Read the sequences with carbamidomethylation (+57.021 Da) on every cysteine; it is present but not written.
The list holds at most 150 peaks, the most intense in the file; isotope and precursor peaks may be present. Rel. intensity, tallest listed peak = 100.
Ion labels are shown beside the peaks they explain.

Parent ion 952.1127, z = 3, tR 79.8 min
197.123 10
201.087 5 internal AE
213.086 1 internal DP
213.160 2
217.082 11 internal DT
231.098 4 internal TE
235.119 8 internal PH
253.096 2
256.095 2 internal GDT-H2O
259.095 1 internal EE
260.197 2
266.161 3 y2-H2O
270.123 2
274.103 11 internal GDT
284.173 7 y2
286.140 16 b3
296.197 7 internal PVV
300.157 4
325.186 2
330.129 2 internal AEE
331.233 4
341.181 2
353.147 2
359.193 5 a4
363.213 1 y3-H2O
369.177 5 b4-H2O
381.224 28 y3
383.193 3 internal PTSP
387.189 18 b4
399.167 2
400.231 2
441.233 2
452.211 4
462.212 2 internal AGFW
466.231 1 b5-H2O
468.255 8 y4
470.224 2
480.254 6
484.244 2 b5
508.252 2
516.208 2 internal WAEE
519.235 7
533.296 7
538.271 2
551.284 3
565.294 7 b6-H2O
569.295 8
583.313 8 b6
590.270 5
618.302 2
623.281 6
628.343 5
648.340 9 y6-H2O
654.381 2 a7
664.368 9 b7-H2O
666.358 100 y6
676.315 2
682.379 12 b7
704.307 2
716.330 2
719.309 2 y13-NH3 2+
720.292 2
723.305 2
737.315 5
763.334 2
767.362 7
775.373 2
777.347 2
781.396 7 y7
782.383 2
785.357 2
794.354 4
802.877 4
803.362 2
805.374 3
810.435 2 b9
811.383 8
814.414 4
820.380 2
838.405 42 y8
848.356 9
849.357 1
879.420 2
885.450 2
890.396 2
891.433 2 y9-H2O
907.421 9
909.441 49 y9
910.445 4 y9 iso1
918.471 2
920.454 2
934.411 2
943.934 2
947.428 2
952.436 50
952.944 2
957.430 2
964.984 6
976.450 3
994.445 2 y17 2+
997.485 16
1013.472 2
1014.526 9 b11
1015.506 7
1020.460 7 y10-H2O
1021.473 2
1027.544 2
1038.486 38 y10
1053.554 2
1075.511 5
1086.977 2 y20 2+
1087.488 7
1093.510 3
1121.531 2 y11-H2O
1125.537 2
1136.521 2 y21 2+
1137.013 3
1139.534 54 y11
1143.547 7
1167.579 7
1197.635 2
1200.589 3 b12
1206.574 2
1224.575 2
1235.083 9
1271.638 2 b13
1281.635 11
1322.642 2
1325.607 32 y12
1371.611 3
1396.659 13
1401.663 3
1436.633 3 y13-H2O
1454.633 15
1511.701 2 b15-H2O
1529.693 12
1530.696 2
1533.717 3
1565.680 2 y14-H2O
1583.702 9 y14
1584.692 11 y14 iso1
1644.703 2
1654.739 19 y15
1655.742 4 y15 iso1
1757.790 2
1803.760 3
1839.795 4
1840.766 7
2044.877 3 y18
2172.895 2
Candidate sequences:
#1 IGDTPVVGAGFWAEEWTEAGDPTSPHK, 99%
PTMs: none; Formula: C129H184N32O42; Monoisotopic mass: 2853.3246 Da; Explained intensity: 60%; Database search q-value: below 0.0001; Precursor neutral mass: 2853.316 Da

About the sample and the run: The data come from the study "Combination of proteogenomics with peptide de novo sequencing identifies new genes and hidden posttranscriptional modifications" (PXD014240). Source organism: Sordaria macrospora. Sample conditions: strain: R19027 (wild type); genotype: wild type; genome: PRJNA391581; material: mycelium; time: 7 days; medium: BMM liquid medium; method: trypsin digestion, pH 8. Enzymatic digestion was performed using trypsin.